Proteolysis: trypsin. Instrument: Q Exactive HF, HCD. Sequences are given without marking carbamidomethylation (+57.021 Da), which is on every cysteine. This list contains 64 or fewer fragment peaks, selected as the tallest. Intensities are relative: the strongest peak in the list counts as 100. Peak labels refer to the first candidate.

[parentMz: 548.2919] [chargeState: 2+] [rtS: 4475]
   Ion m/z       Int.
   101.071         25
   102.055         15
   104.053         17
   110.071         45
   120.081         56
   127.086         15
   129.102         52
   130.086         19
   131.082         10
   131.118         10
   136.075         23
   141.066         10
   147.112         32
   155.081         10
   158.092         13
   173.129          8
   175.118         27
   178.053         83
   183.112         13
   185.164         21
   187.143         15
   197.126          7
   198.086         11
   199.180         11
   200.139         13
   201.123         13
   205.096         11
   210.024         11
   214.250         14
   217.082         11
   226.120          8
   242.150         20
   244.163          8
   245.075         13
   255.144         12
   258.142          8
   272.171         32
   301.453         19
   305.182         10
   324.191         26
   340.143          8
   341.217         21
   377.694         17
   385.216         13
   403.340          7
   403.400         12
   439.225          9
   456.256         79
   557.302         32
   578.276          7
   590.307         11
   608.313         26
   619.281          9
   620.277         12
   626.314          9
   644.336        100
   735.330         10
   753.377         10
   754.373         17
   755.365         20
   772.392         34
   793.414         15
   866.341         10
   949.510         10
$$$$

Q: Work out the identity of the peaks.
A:
y1 +R 175.118
y2 +P 272.171
y4 +PS 456.256
y5 +T 557.302
y6 +S 644.336
y7 +Q 772.392
b3 +[-17.0265]-QVL 324.191
y1-NH3 158.092
y2-NH3 255.144
y4-NH3 439.225
y7-NH3 755.365
y7-H2O 2+ 377.694
a2 183.112
internal VLQ 341.217
Imm-Q 101.071

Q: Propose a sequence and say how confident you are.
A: [-17.0265]-QVLQSTPSPR 0.99

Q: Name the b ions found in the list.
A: b3.

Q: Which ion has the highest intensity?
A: mz=644.336; ion=y6; description=the last 6 residues (STPSPR), charge 1+

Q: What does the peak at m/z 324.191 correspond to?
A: Peak m/z 324.191 -> b3: the first 3 residues (QVL), charge 1+.